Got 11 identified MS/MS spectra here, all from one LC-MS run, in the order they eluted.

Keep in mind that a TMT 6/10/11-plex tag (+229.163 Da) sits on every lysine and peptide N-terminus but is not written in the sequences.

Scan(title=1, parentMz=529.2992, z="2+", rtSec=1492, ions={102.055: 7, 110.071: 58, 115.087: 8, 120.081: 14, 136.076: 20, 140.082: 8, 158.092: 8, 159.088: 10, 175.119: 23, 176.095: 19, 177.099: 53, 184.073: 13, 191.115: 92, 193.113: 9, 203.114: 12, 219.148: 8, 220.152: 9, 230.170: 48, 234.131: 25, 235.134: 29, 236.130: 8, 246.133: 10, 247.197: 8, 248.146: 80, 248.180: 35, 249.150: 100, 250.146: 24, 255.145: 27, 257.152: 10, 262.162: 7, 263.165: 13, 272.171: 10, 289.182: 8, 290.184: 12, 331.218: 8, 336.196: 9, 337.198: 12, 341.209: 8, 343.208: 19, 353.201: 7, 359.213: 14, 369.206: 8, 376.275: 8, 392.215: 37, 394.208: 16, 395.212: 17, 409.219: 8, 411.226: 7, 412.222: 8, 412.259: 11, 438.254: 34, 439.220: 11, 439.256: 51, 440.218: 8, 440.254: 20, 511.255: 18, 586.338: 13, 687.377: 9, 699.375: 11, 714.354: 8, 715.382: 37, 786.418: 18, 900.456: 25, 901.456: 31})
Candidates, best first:
#1 ELNEAPR (highly likely)
Cleavages seen: 5 of 6; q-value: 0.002
Matched peaks: 175.119 (y(1)); 272.171 (y(2)); 343.208 (y(3)); 699.375 (y(6)); 359.213 (b(1)); 586.338 (b(3)); 715.382 (b(4)); 786.418 (b(5)); 158.092 (y(1)-NH3); 255.145 (y(2)-NH3); 331.218 (a(1)); 102.055 (E immonium); 230.170 (tag ion)

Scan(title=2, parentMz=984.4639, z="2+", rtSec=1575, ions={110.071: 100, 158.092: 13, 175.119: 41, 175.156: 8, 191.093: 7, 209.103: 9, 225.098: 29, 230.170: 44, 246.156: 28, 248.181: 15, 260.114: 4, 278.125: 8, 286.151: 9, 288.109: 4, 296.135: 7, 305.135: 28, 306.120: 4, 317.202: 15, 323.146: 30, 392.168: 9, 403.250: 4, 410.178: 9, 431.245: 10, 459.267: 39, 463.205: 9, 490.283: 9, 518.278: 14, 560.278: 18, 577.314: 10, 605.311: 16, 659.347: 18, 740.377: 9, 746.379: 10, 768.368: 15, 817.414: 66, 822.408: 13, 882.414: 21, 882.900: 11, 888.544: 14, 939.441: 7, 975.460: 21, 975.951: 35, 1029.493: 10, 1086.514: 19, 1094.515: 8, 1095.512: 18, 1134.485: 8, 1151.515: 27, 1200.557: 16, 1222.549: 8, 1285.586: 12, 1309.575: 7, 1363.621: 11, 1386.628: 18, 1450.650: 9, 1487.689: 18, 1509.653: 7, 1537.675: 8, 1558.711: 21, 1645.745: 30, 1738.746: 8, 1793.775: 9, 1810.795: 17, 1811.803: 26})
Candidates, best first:
#1 SNSSYNGPDASAEGVQR (almost certain)
Cleavages seen: 12 of 16; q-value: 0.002
Matched peaks: 175.119 (y(1)); 459.267 (y(4)); 659.347 (y(6)); 746.379 (y(7)); 817.414 (y(8)); 1029.493 (y(10)); 1086.514 (y(11)); 1200.557 (y(12)); 1363.621 (y(13)); 1450.650 (y(14)); 1537.675 (y(15)); 317.202 (b(1)); 431.245 (b(2)); 518.278 (b(3)); 605.311 (b(4)); 768.368 (b(5)); 882.414 (b(6)); 939.441 (b(7)); 1151.515 (b(9)); 1222.549 (b(10)); 1309.575 (b(11)); 1509.653 (b(13)); 158.092 (y(1)-NH3); 286.151 (y(2)-NH3); 1134.485 (b(9)-NH3); 403.250 (a(2)); 490.283 (a(3)); 577.314 (a(4)); 740.377 (a(5)); 975.460 (precursor-H2O^2+); 975.951 (precursor-NH3^2+); 230.170 (tag ion)

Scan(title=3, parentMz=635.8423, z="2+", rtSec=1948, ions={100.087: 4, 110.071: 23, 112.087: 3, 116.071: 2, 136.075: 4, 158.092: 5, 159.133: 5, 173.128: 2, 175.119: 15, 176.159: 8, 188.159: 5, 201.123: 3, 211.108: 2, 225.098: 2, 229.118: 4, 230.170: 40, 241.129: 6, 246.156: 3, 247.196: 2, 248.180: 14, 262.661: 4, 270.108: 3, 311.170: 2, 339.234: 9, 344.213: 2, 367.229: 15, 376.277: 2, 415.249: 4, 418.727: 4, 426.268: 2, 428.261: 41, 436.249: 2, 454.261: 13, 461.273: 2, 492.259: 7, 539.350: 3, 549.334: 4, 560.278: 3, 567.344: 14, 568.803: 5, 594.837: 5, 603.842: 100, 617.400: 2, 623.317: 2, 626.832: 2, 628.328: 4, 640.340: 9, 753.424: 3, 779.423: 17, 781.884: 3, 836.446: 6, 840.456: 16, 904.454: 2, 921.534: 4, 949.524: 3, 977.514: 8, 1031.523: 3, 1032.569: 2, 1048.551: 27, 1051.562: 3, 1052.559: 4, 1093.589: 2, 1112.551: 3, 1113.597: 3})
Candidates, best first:
#1 HSLPDGLM[Oxidation]R (almost certain)
Cleavages seen: 7 of 8; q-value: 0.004
Matched peaks: 175.119 (y(1)); 492.259 (y(4)); 904.454 (y(8)); 367.229 (b(1)); 454.261 (b(2)); 567.344 (b(3)); 779.423 (b(5)); 836.446 (b(6)); 418.727 (b(6)^2+); 949.524 (b(7)); 158.092 (y(1)-NH3); 428.261 (y(4)-CH4SO); 640.340 (y(6)-CH4SO); 753.424 (y(7)-CH4SO); 840.456 (y(8)-CH4SO); 436.249 (b(2)-H2O); 549.334 (b(3)-H2O); 1032.569 (b(8)-CH4SO); 339.234 (a(1)); 426.268 (a(2)); 539.350 (a(3)); 921.534 (a(7)); 603.842 (precursor-CH4SO^2+); 626.832 (precursor-H2O^2+); 270.108 (int(PDG)); 110.071 (H immonium); 112.087 (R-NH3 immonium); 230.170 (tag ion)

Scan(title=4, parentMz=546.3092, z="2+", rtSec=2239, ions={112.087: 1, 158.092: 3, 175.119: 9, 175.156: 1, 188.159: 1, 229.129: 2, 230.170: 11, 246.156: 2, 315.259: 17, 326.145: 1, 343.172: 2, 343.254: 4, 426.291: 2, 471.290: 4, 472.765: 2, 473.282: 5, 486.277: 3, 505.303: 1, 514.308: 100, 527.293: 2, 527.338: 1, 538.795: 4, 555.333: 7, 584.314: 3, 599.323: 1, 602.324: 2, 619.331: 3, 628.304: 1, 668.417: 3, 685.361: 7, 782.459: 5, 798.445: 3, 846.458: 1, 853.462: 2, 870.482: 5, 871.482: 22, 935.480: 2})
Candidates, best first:
#1 IM[Oxidation]EINAR (almost certain)
Cleavages seen: 5 of 6; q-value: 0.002
Matched peaks: 175.119 (y(1)); 246.156 (y(2)); 473.282 (y(4)); 602.324 (y(5)); 343.254 (b(1)); 619.331 (b(3)); 846.458 (b(5)); 158.092 (y(1)-NH3); 229.129 (y(2)-NH3); 343.172 (y(3)-NH3); 584.314 (y(5)-H2O); 685.361 (y(6)-CH4SO); 426.291 (b(2)-CH4SO); 555.333 (b(3)-CH4SO); 668.417 (b(4)-CH4SO); 782.459 (b(5)-CH4SO); 315.259 (a(1)); 514.308 (precursor-CH4SO^2+); 112.087 (R-NH3 immonium); 230.170 (tag ion)

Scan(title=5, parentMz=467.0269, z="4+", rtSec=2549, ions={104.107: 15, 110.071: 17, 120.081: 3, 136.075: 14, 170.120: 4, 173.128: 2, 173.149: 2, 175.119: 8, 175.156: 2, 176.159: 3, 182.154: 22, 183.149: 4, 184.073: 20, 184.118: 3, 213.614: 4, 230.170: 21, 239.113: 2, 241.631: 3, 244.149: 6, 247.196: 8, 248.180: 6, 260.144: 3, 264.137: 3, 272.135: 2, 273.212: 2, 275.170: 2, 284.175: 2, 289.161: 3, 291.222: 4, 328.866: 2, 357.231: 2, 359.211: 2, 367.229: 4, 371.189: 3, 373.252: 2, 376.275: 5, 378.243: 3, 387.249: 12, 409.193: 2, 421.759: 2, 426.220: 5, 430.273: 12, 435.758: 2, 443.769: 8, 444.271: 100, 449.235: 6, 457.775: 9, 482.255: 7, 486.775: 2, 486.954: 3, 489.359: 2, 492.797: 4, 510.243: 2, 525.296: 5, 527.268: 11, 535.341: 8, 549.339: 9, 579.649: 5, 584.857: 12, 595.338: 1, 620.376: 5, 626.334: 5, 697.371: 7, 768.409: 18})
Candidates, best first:
#1 EGKNPIAAVTHNR (almost certain)
Cleavages seen: 11 of 12; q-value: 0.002
Matched peaks: 175.119 (y(1)); 289.161 (y(2)); 426.220 (y(3)); 213.614 (y(3)^2+); 527.268 (y(4)); 264.137 (y(4)^2+); 626.334 (y(5)); 697.371 (y(6)); 768.409 (y(7)); 359.211 (b(1)); 387.249 (b(3)^2+); 444.271 (b(4)^2+); 492.797 (b(5)^2+); 549.339 (b(6)^2+); 584.857 (b(7)^2+); 620.376 (b(8)^2+); 272.135 (y(2)-NH3); 409.193 (y(3)-NH3); 510.243 (y(4)-NH3); 378.243 (b(3)-H2O^2+); 435.758 (b(4)-NH3^2+); 239.113 (int(TH)); 110.071 (H immonium); 230.170 (tag ion)

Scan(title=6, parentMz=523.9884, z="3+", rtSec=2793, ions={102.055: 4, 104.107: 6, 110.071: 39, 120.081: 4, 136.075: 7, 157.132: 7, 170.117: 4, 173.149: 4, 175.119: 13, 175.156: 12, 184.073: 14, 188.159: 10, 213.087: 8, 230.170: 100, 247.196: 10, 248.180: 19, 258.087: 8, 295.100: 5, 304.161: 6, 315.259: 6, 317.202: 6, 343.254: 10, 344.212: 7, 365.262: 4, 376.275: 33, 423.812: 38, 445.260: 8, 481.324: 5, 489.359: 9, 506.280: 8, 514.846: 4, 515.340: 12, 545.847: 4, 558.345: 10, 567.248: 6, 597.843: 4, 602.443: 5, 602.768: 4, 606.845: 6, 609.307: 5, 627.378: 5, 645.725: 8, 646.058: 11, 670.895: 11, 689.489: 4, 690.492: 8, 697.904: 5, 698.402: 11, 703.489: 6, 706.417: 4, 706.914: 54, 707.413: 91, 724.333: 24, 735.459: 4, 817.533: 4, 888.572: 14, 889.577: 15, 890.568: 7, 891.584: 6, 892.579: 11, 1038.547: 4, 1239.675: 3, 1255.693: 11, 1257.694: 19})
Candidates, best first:
#1 SYEDIKK (highly likely)
#2 SYEDLKK (less likely)
Cleavages seen: 5 of 6
Matched peaks for the leading candidate: 376.275 (y(1)); 423.812 (y(3)^2+); 481.324 (y(4)^2+); 545.847 (y(5)^2+); 627.378 (y(6)^2+); 317.202 (b(1)); 609.307 (b(3)); 724.333 (b(4)); 597.843 (b(6)^2+); 102.055 (E immonium); 136.075 (Y immonium); 230.170 (tag ion)

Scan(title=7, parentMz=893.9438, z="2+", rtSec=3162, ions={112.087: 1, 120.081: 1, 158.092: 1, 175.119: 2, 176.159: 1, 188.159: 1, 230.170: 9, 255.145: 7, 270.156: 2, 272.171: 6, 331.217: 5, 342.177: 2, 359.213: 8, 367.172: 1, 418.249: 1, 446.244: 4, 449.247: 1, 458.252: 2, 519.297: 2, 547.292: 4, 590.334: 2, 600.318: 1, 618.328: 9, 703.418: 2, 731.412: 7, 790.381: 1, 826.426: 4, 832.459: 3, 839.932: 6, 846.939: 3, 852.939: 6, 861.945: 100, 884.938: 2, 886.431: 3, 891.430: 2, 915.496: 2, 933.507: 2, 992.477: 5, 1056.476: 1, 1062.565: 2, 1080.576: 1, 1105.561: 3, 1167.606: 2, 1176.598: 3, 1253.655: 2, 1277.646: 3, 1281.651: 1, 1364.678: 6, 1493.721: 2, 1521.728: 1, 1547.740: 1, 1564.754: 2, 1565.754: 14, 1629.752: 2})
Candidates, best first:
#1 ESTAITTFSNM[Oxidation]SPR (almost certain)
Cleavages seen: 12 of 13; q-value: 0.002
Matched peaks: 175.119 (y(1)); 272.171 (y(2)); 1056.476 (y(9)); 359.213 (b(1)); 446.244 (b(2)); 547.292 (b(3)); 618.328 (b(4)); 731.412 (b(5)); 832.459 (b(6)); 933.507 (b(7)); 1080.576 (b(8)); 1167.606 (b(9)); 1281.651 (b(10)); 158.092 (y(1)-NH3); 255.145 (y(2)-NH3); 342.177 (y(3)-NH3); 790.381 (y(7)-CH4SO); 891.430 (y(8)-CH4SO); 992.477 (y(9)-CH4SO); 1105.561 (y(10)-CH4SO); 1176.598 (y(11)-CH4SO); 1277.646 (y(12)-CH4SO); 1364.678 (y(13)-CH4SO); 600.318 (b(4)-H2O); 915.496 (b(7)-H2O); 1062.565 (b(8)-H2O); 331.217 (a(1)); 418.249 (a(2)); 519.297 (a(3)); 590.334 (a(4)); 703.418 (a(5)); 1253.655 (a(10)); 861.945 (precursor-CH4SO^2+); 884.938 (precursor-H2O^2+); 112.087 (R-NH3 immonium); 120.081 (F immonium); 230.170 (tag ion)

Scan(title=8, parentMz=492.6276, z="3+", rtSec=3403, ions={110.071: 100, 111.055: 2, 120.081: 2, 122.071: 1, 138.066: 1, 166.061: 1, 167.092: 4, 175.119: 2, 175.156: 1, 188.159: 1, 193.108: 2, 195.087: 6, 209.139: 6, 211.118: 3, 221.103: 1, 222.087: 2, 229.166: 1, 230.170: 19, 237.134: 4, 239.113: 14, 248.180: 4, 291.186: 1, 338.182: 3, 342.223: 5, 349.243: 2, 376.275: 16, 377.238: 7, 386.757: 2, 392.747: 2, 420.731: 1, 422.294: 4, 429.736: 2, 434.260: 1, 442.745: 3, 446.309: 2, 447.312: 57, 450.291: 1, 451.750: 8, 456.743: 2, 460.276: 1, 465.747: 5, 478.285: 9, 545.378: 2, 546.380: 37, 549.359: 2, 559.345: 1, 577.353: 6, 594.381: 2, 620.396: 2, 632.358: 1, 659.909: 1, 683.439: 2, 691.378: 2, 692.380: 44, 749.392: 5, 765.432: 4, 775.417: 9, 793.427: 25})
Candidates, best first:
#1 FTVDTHVAK (almost certain)
Cleavages seen: 8 of 8; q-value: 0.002
Matched peaks: 376.275 (y(1)); 447.312 (y(2)); 546.380 (y(3)); 683.439 (y(4)); 342.223 (y(4)^2+); 392.747 (y(5)^2+); 377.238 (b(1)); 478.285 (b(2)); 577.353 (b(3)); 692.380 (b(4)); 793.427 (b(5)); 465.747 (b(6)^2+); 460.276 (b(2)-H2O); 559.345 (b(3)-H2O); 775.417 (b(5)-H2O); 456.743 (b(6)-H2O^2+); 349.243 (a(1)); 450.291 (a(2)); 549.359 (a(3)); 765.432 (a(5)); 209.139 (int(HV-CO)); 211.118 (int(TH-CO)); 221.103 (int(TH-H2O)); 237.134 (int(HV)); 239.113 (int(TH)); 338.182 (int(THV)); 110.071 (H immonium); 120.081 (F immonium); 230.170 (tag ion)

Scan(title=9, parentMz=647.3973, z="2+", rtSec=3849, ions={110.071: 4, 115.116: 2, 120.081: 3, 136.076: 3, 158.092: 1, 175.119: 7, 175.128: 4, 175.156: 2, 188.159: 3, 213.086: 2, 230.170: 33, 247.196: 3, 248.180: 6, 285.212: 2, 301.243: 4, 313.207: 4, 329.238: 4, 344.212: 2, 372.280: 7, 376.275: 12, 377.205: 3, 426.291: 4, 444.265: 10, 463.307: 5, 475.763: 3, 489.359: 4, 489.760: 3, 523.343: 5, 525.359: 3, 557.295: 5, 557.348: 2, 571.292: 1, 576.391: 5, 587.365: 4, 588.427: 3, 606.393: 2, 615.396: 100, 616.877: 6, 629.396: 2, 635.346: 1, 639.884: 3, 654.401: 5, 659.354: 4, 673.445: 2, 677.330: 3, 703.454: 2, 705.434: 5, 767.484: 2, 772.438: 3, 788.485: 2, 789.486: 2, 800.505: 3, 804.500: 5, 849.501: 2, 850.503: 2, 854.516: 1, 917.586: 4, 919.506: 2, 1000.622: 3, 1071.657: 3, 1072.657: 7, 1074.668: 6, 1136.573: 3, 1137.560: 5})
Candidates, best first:
#1 M[Oxidation]IVELSK (highly likely)
Cleavages seen: 6 of 6; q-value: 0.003
Matched peaks: 376.275 (y(1)); 463.307 (y(2)); 576.391 (y(3)); 705.434 (y(4)); 804.500 (y(5)); 917.586 (y(6)); 377.205 (b(1)); 344.212 (y(4)-H2O^2+); 426.291 (b(2)-CH4SO); 525.359 (b(3)-CH4SO); 654.401 (b(4)-CH4SO); 767.484 (b(5)-CH4SO); 854.516 (b(6)-CH4SO); 615.396 (precursor-CH4SO^2+); 230.170 (tag ion)

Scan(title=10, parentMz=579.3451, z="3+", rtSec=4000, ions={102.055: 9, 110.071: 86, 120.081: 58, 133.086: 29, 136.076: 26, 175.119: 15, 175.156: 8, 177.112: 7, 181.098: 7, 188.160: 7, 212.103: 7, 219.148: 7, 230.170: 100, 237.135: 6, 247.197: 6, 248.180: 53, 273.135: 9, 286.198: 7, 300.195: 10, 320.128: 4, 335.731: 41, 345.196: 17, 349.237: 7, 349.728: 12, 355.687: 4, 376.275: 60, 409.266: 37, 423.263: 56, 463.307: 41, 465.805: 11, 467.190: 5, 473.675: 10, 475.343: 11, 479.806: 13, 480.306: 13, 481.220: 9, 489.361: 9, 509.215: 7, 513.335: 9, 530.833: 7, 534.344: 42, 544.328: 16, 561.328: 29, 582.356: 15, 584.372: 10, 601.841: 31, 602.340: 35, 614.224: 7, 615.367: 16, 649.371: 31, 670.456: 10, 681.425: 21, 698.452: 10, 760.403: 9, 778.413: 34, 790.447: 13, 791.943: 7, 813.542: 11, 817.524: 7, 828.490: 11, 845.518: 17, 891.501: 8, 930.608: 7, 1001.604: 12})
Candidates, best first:
#1 RVNVFIEDASK (almost certain)
Cleavages seen: 8 of 10; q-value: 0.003
Matched peaks: 376.275 (y(1)); 463.307 (y(2)); 534.344 (y(3)); 649.371 (y(4)); 778.413 (y(5)); 891.501 (y(6)); 300.195 (b(3)^2+); 698.452 (b(4)); 349.728 (b(4)^2+); 845.518 (b(5)); 423.263 (b(5)^2+); 479.806 (b(6)^2+); 544.328 (b(7)^2+); 601.841 (b(8)^2+); 760.403 (y(5)-H2O); 582.356 (b(3)-NH3); 681.425 (b(4)-NH3); 828.490 (b(5)-NH3); 670.456 (a(4)); 817.524 (a(5)); 102.055 (E immonium); 120.081 (F immonium); 230.170 (tag ion); 480.306 (b(6)^2+ iso1); 602.340 (b(8)^2+ iso1)

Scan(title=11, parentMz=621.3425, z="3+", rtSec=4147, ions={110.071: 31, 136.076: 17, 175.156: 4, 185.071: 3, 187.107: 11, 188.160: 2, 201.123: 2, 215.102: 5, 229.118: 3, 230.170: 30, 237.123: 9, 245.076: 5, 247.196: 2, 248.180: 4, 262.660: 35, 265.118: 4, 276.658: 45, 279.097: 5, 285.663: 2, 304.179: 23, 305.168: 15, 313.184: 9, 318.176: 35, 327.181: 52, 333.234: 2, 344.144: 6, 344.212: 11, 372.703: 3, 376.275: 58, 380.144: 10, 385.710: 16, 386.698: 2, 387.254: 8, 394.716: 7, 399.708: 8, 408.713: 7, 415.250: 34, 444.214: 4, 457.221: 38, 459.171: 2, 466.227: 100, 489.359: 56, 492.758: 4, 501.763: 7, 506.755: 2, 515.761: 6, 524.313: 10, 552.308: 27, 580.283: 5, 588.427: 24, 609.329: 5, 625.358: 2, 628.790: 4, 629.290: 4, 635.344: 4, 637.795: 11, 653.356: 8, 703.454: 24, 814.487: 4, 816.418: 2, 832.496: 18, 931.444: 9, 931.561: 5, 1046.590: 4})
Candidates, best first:
#1 NAHTYDVEDVLK (almost certain)
Cleavages seen: 11 of 11; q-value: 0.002
Matched peaks: 376.275 (y(1)); 489.359 (y(2)); 588.427 (y(3)); 703.454 (y(4)); 832.496 (y(5)); 931.561 (y(6)); 1046.590 (y(7)); 344.212 (b(1)); 415.250 (b(2)); 552.308 (b(3)); 276.658 (b(3)^2+); 653.356 (b(4)); 327.181 (b(4)^2+); 816.418 (b(5)); 408.713 (b(5)^2+); 931.444 (b(6)); 466.227 (b(6)^2+); 515.761 (b(7)^2+); 580.283 (b(8)^2+); 637.795 (b(9)^2+); 814.487 (y(5)-H2O); 635.344 (b(4)-H2O); 318.176 (b(4)-H2O^2+); 399.708 (b(5)-H2O^2+); 457.221 (b(6)-H2O^2+); 506.755 (b(7)-H2O^2+); 628.790 (b(9)-H2O^2+); 387.254 (a(2)); 524.313 (a(3)); 625.358 (a(4)); 187.107 (int(DV-CO)); 201.123 (int(VE-CO)); 215.102 (int(DV)); 229.118 (int(VE)); 237.123 (int(TY-CO)); 245.076 (int(ED)); 265.118 (int(TY)); 279.097 (int(YD)); 344.144 (int(DVE)); 380.144 (int(TYD)); 459.171 (int(DVED)); 110.071 (H immonium); 136.076 (Y immonium); 230.170 (tag ion); 629.290 (b(9)-H2O^2+ iso1)

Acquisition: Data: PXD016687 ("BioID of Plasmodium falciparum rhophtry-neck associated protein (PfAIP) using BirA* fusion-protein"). Biological source: Plasmodium falciparum. Sample conditions: material: schizont-infected erythrocytes; genotype: PfAIP-2xFKBP-GFP with mCherry-FRB-BirA* ligase; extract: streptavidin enrichment of biotinylated proteins; method: TMT labelling, nanoLC-MS/MS Q Exactive Plus, positive DDA; mixed samples: rapalog-treated and untreated. The protease used was trypsin.